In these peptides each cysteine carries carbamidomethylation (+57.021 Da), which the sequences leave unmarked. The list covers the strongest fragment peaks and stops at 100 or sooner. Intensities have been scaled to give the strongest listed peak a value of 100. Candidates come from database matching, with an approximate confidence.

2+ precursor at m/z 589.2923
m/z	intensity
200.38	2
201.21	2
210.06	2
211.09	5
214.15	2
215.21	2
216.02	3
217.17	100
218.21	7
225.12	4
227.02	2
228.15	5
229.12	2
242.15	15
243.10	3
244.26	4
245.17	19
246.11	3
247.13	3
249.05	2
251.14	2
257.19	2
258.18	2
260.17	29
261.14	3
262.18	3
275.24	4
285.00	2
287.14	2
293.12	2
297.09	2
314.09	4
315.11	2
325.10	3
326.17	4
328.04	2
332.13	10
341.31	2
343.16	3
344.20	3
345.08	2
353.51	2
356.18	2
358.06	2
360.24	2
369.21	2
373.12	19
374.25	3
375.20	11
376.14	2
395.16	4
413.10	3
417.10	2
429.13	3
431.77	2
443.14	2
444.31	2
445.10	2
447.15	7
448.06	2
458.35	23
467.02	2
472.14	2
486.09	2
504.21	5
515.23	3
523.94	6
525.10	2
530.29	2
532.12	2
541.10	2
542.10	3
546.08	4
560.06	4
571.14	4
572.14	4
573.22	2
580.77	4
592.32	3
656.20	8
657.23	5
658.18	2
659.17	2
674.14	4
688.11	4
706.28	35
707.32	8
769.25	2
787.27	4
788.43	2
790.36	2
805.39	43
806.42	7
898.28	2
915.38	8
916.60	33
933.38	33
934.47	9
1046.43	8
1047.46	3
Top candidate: MLQVDSEDLK (0.99)
Modifications: none
Error: +0.3 ppm
Explained intensity: 61%
Bonds covered: 7 of 9
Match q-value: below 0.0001
Order taken from the database: D5-S6, L9-K10
Assignments:
- a2, 217.17
- b2-H2O, 227.02
- y2-H2O, 242.15
- b2, 245.17
- y2, 260.17
- b3-NH3, 356.18
- b3, 373.12
- b3 iso1, 374.25
- y3, 375.20
- y3 iso1, 376.14
- y8-H2O++, 458.35
- b4, 472.14
- y4, 504.21
- b6-H2O, 656.20
- y6, 706.28
- y6 iso1, 707.32
- y7, 805.39
- y7 iso1, 806.42
- y8-H2O, 915.38
- y8, 933.38
- y8 iso1, 934.47
- y9, 1046.43
- y9 iso1, 1047.46

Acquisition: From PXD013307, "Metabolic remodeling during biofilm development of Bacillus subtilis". The sample comes from Bacillus subtilis subsp. subtilis NCIB 3610 = ATCC 6051 = DSM 10. The sample: strain: NCIB 3610; material: pellicle biofilm cells; time: 32 h. For digestion, trypsin was used. Fragmented using HCD. Fragment m/z values are accurate only to about 0.5.